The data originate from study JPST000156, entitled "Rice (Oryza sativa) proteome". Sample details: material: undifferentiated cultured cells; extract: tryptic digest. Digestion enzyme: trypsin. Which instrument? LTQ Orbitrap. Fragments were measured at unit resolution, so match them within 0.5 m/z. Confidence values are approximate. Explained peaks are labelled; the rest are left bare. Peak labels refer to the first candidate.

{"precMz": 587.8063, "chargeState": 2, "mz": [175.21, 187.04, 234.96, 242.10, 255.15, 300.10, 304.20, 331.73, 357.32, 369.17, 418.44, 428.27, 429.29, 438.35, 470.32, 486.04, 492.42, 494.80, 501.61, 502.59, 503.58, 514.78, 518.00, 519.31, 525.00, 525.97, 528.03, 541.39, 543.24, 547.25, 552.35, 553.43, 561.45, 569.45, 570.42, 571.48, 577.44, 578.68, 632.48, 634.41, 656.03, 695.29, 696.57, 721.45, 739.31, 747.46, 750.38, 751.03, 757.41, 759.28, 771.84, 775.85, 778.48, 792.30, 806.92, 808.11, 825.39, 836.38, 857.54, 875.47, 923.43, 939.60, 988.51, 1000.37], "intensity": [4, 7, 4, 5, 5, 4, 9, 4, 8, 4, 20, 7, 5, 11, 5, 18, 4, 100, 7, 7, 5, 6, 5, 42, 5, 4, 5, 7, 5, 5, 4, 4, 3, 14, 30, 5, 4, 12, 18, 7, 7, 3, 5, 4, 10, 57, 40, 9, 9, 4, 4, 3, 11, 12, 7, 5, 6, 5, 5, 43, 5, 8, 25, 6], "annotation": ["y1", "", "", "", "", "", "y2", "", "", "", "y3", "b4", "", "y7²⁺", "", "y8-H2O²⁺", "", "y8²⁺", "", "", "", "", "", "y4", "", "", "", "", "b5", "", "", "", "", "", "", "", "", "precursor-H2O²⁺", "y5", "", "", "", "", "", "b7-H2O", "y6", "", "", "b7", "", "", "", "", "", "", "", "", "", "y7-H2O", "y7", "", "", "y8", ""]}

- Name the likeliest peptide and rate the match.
  - SVLQDLTNER (0.99)

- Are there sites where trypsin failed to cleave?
  None were missed.

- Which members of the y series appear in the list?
  y1, y2, y3, y4, y5, y6, y7 and y8.